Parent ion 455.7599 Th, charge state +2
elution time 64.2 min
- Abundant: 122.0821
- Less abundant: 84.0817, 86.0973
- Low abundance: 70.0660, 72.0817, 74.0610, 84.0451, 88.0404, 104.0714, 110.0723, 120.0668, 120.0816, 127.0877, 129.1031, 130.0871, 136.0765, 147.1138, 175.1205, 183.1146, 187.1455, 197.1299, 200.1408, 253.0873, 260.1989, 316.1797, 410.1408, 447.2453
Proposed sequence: KDYMIIK, probable
Molecular formula: C42H71N9O11S
Precursor mass error: +6.4 ppm
Explained intensity: 36%
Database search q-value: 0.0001
Protein match: Putative vitellogenin-1 (A0A4D5RGV6)
Protein positions: 63-69
Species: Ixodes scapularis
Stretches of unproven order: K1-I5
Fragment annotation: {"84.0817": "Imm-K-NH3", "86.0973": "Imm-L/I", "88.0404": "Imm-D", "129.1031": "y1-H2O", "130.0871": "y1-NH3", "136.0765": "Imm-Y", "147.1138": "y1", "260.1989": "y2", "447.2453": "precursor-NH3(2+)"}

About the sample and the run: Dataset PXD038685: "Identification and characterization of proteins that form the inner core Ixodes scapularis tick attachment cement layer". Organisms in this study: Ixodes scapularis and Oryctolagus cuniculus. Laser-captured cement from skin cryosections extracted in urea buffer, reduced (TCEP), alkylated (iodoacetamide), trypsin-digested in solution; nanoflow reversed-phase C18 LC-MS/MS on Easy NanoLC II with Q Exactive, searched against tick and rabbit proteins. Sample conditions: extract: urea protein extract, trypsin digest. The proteins had been digested by trypsin. Data acquired on Q Exactive HF.